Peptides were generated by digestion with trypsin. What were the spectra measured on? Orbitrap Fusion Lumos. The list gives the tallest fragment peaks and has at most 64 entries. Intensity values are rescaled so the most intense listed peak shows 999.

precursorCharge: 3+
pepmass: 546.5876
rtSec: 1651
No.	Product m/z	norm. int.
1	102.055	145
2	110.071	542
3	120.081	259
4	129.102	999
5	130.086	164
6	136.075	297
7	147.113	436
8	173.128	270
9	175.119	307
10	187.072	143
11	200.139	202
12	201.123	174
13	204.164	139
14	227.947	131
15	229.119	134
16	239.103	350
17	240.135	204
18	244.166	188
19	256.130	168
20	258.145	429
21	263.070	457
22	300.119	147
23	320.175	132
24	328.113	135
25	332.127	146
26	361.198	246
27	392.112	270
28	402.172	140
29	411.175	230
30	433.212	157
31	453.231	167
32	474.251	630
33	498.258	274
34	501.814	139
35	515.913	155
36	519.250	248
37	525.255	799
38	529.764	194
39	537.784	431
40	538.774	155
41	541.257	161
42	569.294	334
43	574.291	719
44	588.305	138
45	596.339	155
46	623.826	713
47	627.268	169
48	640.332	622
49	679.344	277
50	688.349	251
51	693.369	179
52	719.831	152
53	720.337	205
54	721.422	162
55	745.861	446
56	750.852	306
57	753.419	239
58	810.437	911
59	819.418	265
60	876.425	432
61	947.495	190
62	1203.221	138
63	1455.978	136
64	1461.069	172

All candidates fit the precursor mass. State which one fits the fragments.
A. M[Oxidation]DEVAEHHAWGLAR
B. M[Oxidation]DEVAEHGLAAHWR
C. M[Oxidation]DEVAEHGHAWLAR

(B)

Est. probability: 0.99
Fragment matches:
102.055  immonium E
110.071  immonium H
175.119  y1
201.123  int(EV-CO)
229.119  int(EV)
263.070  b2
328.113  b3-CH4SO
361.198  y2
392.112  b3
474.251  y8++
498.258  y3
525.255  parent-CH4SO+++
529.764  y9-H2O++
538.774  y9++
569.294  y4
574.291  y10++
623.826  y11++
640.332  y5
679.344  y12-H2O++
688.349  y12++
745.861  y13++
753.419  y6
810.437  y7
947.495  y8